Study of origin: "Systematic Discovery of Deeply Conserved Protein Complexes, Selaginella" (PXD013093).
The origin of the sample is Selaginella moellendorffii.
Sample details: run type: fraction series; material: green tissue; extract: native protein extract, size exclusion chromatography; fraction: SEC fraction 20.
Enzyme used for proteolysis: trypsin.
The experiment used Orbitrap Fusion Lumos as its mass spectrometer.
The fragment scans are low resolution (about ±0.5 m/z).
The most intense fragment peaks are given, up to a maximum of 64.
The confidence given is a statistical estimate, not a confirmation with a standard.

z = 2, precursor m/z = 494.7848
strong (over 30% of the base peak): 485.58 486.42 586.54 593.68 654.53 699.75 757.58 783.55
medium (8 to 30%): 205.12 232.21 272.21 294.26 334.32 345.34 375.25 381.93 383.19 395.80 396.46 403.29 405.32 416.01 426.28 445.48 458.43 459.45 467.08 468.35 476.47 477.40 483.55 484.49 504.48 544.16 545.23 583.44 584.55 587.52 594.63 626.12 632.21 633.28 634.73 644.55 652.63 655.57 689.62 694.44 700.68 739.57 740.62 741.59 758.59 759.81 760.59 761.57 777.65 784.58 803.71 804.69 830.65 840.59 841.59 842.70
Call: ASMIQLLGR
Match confidence: high
Modifications: none | Precursor mass error: +1.5 ppm | Intensity explained: 36% | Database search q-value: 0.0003 | Order not fixed by the main ion series: A1-S2, G8-R9
Assigned peaks: 485.58 (precursor-18^2), 586.54 (y5), 757.58 (b7), 699.75 (y6), 739.57 (b7-18), 416.01 (y7^2), 458.43 (y4), 232.21 (y2), 345.34 (y3), 644.55 (b6), 587.52 (y5 13C), 403.29 (b4), 272.21 (b3-18), 758.59 (b7 13C), 830.65 (y7), 459.45 (y4 13C)